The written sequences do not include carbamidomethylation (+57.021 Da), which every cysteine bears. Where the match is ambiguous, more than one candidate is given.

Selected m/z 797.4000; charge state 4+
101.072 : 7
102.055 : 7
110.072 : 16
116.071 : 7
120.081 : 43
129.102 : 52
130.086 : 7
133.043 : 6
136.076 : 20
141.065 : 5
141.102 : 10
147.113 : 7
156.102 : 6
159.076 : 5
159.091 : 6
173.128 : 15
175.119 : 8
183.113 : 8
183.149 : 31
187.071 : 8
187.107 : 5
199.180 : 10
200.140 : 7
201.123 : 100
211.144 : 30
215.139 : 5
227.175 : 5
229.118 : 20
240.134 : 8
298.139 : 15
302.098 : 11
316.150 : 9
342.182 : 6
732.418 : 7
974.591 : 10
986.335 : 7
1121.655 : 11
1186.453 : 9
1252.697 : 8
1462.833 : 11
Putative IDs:
1. DISILQ(+0.98)CHGDCDPLVPLMFGSLTVEKLK, probability 0.65
2. DISILQCHGDCDPLVPLMFGSLTVEKLK at M+1, probability 0.25
Deamidation and a 13C precursor both add about 1 Da.
From protein: Acyl-protein thioesterase 1 (LYPLA1, O75608); Location: 163-190; Species: Homo sapiens; Precursor neutral mass: 3185.571 Da
Fragment ions, taking the likeliest candidate:
- y1, 147.11
- y9, 974.59
- y10, 1121.66
- y11, 1252.70
- y13, 1462.83
- b2, 229.12
- b3, 316.15
- y1-H2O, 129.10
- y1-NH3, 130.09
- b3-H2O, 298.14
- a2, 201.12
- int PL-CO, 183.15
- int IL-CO, 199.18
- int PL, 211.14
- int LT, 215.14
- int IL, 227.18
- int PLM, 342.18
- immonium E, 102.06
- immonium H, 110.07
- immonium F, 120.08
- immonium C(cam), 133.04

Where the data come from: The material is from Homo sapiens. Enzyme used for proteolysis: trypsin. Fragmentation | HCD.